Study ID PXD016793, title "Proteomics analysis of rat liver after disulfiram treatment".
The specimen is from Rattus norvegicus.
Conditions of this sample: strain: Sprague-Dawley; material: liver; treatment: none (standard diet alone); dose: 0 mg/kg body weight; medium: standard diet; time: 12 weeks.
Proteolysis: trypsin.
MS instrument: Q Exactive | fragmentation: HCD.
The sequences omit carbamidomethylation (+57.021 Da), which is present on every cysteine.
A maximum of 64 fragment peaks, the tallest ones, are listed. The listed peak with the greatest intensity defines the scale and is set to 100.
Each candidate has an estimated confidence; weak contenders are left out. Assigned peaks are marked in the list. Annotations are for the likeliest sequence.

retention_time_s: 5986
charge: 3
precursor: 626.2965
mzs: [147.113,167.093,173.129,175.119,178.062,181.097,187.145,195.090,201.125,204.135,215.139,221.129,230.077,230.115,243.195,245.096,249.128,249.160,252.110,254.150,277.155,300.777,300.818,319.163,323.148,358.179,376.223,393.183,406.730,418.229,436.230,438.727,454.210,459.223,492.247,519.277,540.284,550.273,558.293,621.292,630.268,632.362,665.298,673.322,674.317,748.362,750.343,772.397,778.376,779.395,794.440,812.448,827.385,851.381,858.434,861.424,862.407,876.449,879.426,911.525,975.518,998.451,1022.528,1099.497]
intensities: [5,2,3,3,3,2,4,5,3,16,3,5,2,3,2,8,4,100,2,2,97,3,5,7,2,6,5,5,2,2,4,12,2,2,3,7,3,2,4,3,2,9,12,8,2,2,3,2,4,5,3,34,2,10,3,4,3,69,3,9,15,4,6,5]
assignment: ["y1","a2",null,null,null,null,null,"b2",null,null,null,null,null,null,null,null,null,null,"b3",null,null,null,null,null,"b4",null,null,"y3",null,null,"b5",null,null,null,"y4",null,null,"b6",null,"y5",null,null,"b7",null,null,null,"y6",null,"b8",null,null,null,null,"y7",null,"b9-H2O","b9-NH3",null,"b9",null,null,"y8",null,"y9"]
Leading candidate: GHGALNDLTFTEEVDMK - strong
PTMs: none
Chemical formula: C80H125N21O29S
Cleavages seen: 14 of 16
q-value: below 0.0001
From protein: Inter-alpha-trypsin inhibitor heavy chain H3 (Itih3, Q63416)
Location: 521-537
Organism: Rattus norvegicus
Measured neutral mass: 1875.868 Da
Order not shown by the fragments: G1-H2, D15-M16
Probable second peptide in the scan: YIVPM(ox)ITVDGK (2+), giving 204.135 [y2], 277.155 [b2], 319.163 [y3], 376.223 [b3], 418.229 [y4], 519.277 [y5], 632.362 [y6], 779.395 [y7], 876.449 [y8], 975.518 [y9]